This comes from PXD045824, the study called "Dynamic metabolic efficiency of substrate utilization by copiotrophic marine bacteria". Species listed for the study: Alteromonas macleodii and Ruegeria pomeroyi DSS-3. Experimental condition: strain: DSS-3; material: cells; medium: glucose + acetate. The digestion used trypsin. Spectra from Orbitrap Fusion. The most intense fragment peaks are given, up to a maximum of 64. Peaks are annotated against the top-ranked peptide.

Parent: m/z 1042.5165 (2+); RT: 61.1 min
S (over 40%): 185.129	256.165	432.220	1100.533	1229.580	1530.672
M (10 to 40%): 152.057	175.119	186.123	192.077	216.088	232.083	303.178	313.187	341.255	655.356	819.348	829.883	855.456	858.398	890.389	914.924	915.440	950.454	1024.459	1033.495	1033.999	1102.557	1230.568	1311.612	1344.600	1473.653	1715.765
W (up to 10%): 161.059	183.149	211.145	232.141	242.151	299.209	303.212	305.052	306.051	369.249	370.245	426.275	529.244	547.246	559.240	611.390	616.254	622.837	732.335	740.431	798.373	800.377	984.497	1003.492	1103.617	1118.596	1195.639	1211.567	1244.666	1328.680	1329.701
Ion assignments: 1100.533: y11; 1530.672: y15; 256.165: b3; 1229.580: y12; 432.220: y4; 185.129: b2; 1715.765: y17; 819.348: y8; 1344.600: y13; 890.389: y9; 186.123: int(GK); 855.456: b9; 858.398: y17²⁺; 175.119: y1; 1033.999: prec-NH3²⁺; 950.454: y19²⁺; 341.255: a4; 829.883: y16²⁺; 1473.653: y14; 313.187: int(AALG); 303.178: y3; 914.924: y18²⁺; 1033.495: prec-H2O²⁺; 984.497: b10; 211.145: int(PI); 732.335: y7; 740.431: b8; 232.141: y2; 611.390: b7; 1211.567: y12-H2O; 1003.492: y10; 547.246: y5; 299.209: int(LGK); 426.275: b5; 369.249: b4; 529.244: y5-H2O; 242.151: int(ALG); 370.245: int(ALGK); 183.149: int(PI-CO)
Best candidate: LAALGKGEDEPIASNADEAGR - 0.99
Calculated mass: 2083.0182 Da
Bond coverage: 18 of 20
From protein: OmpA family protein (SPO1462, Q5LTF2)
Residues: 384-404
Species: Ruegeria pomeroyi
Order not shown by the fragments: L1-A2, N15-A16